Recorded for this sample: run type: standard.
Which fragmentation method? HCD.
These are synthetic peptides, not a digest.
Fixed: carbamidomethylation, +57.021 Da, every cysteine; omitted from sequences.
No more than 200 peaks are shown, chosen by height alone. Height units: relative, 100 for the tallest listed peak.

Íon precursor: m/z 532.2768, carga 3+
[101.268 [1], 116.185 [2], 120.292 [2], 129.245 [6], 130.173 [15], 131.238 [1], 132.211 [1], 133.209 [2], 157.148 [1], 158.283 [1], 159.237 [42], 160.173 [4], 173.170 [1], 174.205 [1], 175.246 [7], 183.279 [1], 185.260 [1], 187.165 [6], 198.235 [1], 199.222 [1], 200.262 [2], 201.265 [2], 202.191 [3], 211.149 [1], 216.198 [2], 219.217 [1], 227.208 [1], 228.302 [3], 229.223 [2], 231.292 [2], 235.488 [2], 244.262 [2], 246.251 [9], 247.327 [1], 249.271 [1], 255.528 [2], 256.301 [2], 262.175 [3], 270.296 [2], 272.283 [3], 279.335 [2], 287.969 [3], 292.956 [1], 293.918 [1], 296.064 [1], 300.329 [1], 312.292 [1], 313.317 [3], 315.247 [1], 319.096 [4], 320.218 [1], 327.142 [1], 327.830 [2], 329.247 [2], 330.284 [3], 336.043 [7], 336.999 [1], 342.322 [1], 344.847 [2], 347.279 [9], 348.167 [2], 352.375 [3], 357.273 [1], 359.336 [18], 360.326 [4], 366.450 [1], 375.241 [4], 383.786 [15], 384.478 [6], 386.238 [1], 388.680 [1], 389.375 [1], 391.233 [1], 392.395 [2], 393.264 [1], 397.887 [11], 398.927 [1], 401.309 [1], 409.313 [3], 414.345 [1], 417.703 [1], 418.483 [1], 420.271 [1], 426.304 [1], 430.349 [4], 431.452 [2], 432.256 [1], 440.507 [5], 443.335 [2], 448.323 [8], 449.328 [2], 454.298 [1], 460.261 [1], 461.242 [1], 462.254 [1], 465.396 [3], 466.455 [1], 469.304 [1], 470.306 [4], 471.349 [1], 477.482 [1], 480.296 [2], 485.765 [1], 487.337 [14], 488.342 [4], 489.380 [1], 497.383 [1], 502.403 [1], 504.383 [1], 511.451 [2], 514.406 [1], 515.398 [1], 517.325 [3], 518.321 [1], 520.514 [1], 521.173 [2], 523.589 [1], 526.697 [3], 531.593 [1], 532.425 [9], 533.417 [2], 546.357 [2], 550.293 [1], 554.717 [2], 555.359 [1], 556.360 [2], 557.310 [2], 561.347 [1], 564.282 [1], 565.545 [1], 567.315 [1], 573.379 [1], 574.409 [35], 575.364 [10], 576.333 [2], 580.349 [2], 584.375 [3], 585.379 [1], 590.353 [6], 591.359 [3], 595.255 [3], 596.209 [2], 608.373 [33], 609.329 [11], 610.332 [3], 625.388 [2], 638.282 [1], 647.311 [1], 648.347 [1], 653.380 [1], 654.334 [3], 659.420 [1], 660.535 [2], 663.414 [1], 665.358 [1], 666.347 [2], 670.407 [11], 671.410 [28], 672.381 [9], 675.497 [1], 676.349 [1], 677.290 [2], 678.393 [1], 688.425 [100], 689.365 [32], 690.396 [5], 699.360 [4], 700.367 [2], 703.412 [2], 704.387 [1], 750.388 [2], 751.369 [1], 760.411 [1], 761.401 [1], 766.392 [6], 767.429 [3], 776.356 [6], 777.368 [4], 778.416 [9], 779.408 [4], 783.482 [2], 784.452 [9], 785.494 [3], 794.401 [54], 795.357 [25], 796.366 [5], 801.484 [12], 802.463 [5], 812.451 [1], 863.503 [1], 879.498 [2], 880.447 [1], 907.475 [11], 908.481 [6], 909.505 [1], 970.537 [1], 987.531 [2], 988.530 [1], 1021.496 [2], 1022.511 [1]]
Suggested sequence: none found